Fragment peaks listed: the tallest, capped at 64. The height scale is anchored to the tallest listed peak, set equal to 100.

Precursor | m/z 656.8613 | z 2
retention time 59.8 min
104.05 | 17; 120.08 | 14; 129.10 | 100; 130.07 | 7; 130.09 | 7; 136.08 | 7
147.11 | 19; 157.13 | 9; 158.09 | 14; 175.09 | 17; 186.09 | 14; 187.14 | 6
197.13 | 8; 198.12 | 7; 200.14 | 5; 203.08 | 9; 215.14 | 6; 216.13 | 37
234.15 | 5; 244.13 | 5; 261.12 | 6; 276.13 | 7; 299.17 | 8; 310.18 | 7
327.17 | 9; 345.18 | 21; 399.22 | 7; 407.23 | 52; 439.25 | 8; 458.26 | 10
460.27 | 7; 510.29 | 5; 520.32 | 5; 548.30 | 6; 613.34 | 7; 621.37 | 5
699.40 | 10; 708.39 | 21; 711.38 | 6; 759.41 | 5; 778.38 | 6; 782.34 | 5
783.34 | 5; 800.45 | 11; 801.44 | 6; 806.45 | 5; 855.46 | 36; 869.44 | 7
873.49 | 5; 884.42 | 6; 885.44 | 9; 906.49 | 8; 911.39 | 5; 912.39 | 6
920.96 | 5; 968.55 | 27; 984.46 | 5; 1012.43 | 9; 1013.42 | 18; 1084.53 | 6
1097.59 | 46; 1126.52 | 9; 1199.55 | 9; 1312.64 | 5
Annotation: 147.11 y1 | 310.18 y2 | 407.23 y3 | 520.32 y4 | 621.37 y5 | 708.39 y6 | 855.46 y7 | 968.55 y8 | 1097.59 y9 | 613.34 y10^2+ | 216.13 b2 | 345.18 b3 | 458.26 b4 | 906.49 b8 | 129.10 y1-H2O | 130.09 y1-NH3 | 198.12 b2-H2O | 327.17 b3-H2O | 187.14 int TL-CO | 197.13 int TL-H2O | 215.14 int TL | 261.12 int PY | 399.22 int STLP | 120.08 imm. F | 136.08 imm. Y
Sequences that fit:
1. SKELFSTLPYK - 99%
PTMs: none
Formula: C62H97N13O18
Calculated mass: 1311.7075 Da
Precursor mass error: +0.5 ppm
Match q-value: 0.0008
Organism: Bacteroides intestinalis
Observed mass: 1311.708 Da
Residues the ladder does not order: none

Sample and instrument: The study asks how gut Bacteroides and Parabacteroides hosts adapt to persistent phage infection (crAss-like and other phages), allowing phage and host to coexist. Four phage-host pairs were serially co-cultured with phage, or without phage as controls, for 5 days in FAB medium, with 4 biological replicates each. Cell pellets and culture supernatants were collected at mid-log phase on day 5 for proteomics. The enzyme used for digestion was trypsin. Recorded with HCD fragmentation (instrument: Orbitrap Exploris 480).